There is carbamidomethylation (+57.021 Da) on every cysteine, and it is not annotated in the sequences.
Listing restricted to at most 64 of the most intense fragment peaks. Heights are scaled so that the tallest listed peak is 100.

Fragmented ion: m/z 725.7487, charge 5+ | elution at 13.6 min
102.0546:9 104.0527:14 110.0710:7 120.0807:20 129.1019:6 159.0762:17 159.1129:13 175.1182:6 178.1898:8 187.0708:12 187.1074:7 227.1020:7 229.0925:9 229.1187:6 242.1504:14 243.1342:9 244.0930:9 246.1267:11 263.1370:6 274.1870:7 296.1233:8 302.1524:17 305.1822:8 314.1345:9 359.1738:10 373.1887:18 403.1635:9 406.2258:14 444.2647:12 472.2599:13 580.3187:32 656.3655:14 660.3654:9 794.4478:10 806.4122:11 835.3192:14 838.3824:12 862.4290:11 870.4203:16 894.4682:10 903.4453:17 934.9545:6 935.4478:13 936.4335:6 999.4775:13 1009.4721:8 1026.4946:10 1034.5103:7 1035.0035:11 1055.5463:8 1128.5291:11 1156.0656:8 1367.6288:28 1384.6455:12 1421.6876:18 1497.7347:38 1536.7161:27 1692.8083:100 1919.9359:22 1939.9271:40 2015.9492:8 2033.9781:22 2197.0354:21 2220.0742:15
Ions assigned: 305.1822 = y3, 406.2258 = y4, 656.3655 = y6, 894.4682 = y8, 1421.6876 = y12, 1536.7161 = y13, 1692.8083 = y15, 903.4453 = y16^2, 1919.9359 = y17, 2033.9781 = y18, 2220.0742 = y20, 302.1524 = b3, 373.1887 = b4, 472.2599 = b5, 129.1019 = y1-H2O, 838.3824 = y15-NH3^2, 2015.9492 = y18-H2O, 444.2647 = a5, 159.0762 = int SA, 159.1129 = int VS-CO, 187.1074 = int VS, 227.1020 = int PE, 229.0925 = int NN, 229.1187 = int EV, 242.1504 = int GIA, 244.0930 = int NE, 296.1233 = int PES-H2O, 314.1345 = int PES, 102.0546 = immonium E, 104.0527 = immonium M, 110.0710 = immonium H, 120.0807 = immonium F
Leading candidate: MGIAVPESFMNEVSVNNLGVDFENHTHHITSAK [90%]
Chemical formula: C157H242N44O51S2
Measured neutral mass: 3623.707 Da
Order not shown by the fragments: M1-I3, P6-V13, S14-V15, G19-V20, F22-H25, T26-H27, H28-I29, S31-K33

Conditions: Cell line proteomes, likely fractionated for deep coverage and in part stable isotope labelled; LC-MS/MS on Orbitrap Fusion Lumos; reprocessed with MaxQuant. The sample was digested using trypsin. Mass spectrometer used: Orbitrap Fusion Lumos.